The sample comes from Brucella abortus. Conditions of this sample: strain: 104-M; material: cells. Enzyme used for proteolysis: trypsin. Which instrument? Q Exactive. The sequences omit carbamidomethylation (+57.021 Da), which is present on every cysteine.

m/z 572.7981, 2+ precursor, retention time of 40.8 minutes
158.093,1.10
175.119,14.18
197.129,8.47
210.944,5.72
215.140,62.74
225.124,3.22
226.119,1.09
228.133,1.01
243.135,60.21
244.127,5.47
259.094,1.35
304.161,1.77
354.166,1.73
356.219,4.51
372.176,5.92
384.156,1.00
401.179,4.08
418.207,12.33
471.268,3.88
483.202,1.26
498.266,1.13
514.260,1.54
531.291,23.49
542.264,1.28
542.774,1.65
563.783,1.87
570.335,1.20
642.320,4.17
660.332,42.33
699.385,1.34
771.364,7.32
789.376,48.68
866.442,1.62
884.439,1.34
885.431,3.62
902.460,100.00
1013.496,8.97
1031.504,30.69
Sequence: IELEEINER (high, 99%)
Modified residues: none; Formula: C48H81N13O19; Monoisotopic mass: 1143.5772 Da; Mass error: +3.9 ppm; Cleavages seen: 8 of 8; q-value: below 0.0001; From protein: DNA-directed RNA polymerase subunit beta' (rpoC, Q57CP9); Protein positions: 1278-1286; Neutral mass: 1143.582 Da; Stretches of unproven order: none
What each peak is: y(1)+ 175.119; y(2)+ 304.161; y(3)+ 418.207; y(4)+ 531.291; y(5)+ 660.332; y(6)+ 789.376; y(7)+ 902.460; y(8)+ 1031.504; b(2)+ 243.135; b(3)+ 356.219; y(1)-NH3+ 158.093; y(3)-NH3+ 401.179; y(4)-NH3+ 514.260; y(5)-H2O+ 642.320; y(6)-H2O+ 771.364; y(7)-NH3+ 885.431; y(8)-H2O+ 1013.496; b(2)-H2O+ 225.124; a(2)+ 215.140; int(IN) 228.133; int(EE) 259.094; int(ELE-H2O) 354.166; int(ELE) 372.176